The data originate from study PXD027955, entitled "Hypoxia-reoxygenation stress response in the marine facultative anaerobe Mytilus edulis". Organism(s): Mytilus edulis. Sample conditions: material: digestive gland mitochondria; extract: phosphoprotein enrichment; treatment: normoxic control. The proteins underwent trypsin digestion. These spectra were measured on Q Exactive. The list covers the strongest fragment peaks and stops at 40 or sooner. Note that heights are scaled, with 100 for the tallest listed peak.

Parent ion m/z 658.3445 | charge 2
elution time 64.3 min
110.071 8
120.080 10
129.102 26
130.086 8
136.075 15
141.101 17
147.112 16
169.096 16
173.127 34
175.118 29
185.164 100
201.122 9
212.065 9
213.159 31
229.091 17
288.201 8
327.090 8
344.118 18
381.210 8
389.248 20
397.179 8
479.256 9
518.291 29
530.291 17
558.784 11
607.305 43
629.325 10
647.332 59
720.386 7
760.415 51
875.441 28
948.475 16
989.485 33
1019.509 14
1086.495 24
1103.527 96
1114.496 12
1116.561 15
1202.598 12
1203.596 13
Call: IVNNDIEETIR, 99%
Mods: none
Precursor mass error: -2.7 ppm
Intensity explained: 63%
Backbone bonds with an ion: 10 of 10
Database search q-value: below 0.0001
From protein: CASK (MEDL_45082, A0A8S3TFD3)
Protein's organism: Mytilus edulis
Neutral mass: 1314.674 Da
Order taken from the database: none
Peak annotations: 175.118 y1, 288.201 y2, 389.248 y3, 518.291 y4, 647.332 y5, 760.415 y6, 875.441 y7, 989.485 y8, 1103.527 y9, 1202.598 y10, 213.159 b2, 629.325 y5-H2O, 1086.495 y9-NH3, 185.164 a2, 229.091 internal NN, 344.118 internal NND, 1203.596 y10 isotope